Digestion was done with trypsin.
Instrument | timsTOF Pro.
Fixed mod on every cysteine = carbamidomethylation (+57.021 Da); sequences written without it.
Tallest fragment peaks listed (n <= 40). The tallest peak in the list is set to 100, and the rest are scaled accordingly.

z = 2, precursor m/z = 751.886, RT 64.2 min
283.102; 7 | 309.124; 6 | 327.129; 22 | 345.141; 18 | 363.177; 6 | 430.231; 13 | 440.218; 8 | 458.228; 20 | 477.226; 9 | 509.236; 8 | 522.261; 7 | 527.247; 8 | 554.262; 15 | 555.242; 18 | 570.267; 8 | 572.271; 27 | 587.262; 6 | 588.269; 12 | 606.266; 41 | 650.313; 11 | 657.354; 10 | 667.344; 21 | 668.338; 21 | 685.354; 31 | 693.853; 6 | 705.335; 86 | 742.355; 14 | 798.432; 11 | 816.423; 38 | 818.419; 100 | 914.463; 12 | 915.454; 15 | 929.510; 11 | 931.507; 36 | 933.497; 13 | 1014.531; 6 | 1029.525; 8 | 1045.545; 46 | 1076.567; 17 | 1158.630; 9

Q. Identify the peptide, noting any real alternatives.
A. ETNLNIIVENMGR
How sure: 0.99
Close rivals: n/a

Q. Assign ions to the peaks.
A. {"y3": 363.177, "y4": 477.226, "y5": 606.266, "y6": 705.335, "y7": 818.419, "y8": 931.507, "y9": 1045.545, "y10": 1158.630, "b3": 345.141, "b4": 458.228, "b5": 572.271, "b6": 685.354, "b7": 798.432, "y8-NH3": 914.463, "b3-H2O": 327.129, "b4-H2O": 440.218, "b5-H2O": 554.262, "b5-NH3": 555.242, "b6-H2O": 667.344, "b6-NH3": 668.338, "a4": 430.231, "a6": 657.354}

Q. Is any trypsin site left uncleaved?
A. Missed cleavages: none.